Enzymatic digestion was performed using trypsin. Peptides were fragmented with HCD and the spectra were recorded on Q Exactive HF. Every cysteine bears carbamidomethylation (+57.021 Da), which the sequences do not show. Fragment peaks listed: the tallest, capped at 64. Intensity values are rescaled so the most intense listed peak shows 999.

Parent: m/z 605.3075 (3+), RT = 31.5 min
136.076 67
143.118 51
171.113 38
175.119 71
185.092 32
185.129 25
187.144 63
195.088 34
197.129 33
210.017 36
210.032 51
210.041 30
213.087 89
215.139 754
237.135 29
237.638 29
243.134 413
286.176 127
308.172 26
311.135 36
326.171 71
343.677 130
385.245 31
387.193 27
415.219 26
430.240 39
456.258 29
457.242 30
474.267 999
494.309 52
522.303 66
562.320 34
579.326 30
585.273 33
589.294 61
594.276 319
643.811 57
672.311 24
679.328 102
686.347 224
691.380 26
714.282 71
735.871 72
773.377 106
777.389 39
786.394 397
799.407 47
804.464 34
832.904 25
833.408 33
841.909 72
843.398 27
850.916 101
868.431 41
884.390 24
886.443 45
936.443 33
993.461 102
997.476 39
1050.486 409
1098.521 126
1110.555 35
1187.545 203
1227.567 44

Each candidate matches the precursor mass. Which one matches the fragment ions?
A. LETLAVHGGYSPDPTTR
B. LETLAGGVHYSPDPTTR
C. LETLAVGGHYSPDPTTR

Answer: A
Match counts for b and y ions: 19 for A, 15 for B and 17 for C.

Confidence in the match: confident
Ion assignments:
immonium Y 136.076
int AV-CO 143.118
int AV 171.113
y1 175.119
int SP 185.092
int LA 185.129
int HG 195.088
int PD 213.087
a2 215.139
int VH 237.135
y4(2+) 237.638
b2 243.134
int TLA 286.176
int AVH 308.172
b3-H2O 326.171
y6(2+) 343.677
int TLAV 385.245
y7(2+) 387.193
int ETLA 415.219
y4-H2O 456.258
y4-NH3 457.242
y4 474.267
y11-H2O(2+) 585.273
y5 589.294
y11(2+) 594.276
y12(2+) 643.811
y13(2+) 679.328
y6 686.347
y14(2+) 735.871
y7 773.377
y15-H2O(2+) 777.389
y15(2+) 786.394
y16-H2O(2+) 841.909
y16(2+) 850.916
y8 936.443
y9 993.461
y10 1050.486
b11-H2O 1110.555
y11 1187.545